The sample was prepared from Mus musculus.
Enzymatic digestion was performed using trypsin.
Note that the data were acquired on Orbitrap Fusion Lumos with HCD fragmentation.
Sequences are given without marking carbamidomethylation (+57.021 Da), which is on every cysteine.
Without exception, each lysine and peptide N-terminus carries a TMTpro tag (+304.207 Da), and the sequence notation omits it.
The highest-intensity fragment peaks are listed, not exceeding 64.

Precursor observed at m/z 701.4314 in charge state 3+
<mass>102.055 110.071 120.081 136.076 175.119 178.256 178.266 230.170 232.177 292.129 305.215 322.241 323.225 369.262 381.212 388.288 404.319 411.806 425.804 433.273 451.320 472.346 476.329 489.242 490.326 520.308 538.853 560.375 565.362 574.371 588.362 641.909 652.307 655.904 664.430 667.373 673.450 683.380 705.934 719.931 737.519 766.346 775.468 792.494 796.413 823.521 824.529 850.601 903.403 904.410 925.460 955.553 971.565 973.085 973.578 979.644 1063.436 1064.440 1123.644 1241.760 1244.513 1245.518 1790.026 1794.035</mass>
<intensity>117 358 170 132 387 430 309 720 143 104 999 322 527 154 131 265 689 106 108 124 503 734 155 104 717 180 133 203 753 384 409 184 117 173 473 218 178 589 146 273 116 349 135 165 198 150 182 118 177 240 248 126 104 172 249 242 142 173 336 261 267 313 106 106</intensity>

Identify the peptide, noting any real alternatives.
KLEPAYQVNK, probability 99%

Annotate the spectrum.
305.215 [whole tag] | 565.362 [y2] | 490.326 [b3(2+)] | 451.320 [y1] | 664.430 [y3] | 574.371 [b5(2+)] | 1123.644 [y7] | 719.931 [b7(2+)] | 979.644 [b3] | 655.904 [b6(2+)] | 792.494 [y4] | 369.262 [b1(2+)] | 775.468 [y4-NH3] | 538.853 [b4(2+)] | 136.076 [imm Y] | 955.553 [y5] | 850.601 [b2] | 102.055 [imm E] | 737.519 [b1] | 425.804 [b2(2+)]

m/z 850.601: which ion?
The ion observed at m/z 850.601 is b2. It represents the first 2 residues (KL), charge 1+.

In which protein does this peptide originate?
Myosin-binding protein C, cardiac-type (Mybpc3, O70468), residues 364 to 373.

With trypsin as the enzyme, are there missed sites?
The missed-cleavage count is 1, with no cut after K1.

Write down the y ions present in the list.
y1, y2, y3, y4, y5 and y7.